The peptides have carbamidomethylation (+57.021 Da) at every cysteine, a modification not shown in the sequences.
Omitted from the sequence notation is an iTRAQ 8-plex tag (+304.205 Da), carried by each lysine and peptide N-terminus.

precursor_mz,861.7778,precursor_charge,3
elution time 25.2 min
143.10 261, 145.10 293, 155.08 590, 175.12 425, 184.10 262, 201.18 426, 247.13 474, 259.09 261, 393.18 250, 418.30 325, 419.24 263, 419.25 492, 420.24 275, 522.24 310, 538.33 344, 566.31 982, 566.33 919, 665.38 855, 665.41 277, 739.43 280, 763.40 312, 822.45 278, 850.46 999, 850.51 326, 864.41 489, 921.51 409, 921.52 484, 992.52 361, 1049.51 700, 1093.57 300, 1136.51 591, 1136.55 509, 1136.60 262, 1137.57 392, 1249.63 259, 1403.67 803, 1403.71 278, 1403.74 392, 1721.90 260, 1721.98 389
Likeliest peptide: NFVGQAATSPGISGQTIQESMR (99%)
Modifications: only the fixed ones
Chemical formula: C102[13C]7H179N32[15N]O37S
Calculated monoisotopic mass: 2582.3066 Da
Intensity explained: 40%
Backbone bonds with an ion: 12 of 21
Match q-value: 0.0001
From protein: 2-oxoglutarate dehydrogenase, mitochondrial (Ahy_A04g017206, A0A445DAD3)
Location: 108-129
Protein's organism: Arachis hypogaea
Matched peaks: 175.12 y1, 419.25 b1, 522.24 y4, 538.33 a2, 566.33 b2, 665.38 b3, 850.46 b5, 864.41 y7, 921.51 b6, 1049.51 y9, 1136.55 y10, 1249.63 y11, 1403.71 y13

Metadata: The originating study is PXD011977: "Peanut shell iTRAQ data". Sampled organism(s): Arachis hypogaea. The sample: run type: fraction series; material: shell; extract: high-pH reversed-phase peptide fraction; itraq channels: mixed treatment conditions. Enzymatic digestion was performed using trypsin. Data were collected on TripleTOF 5600.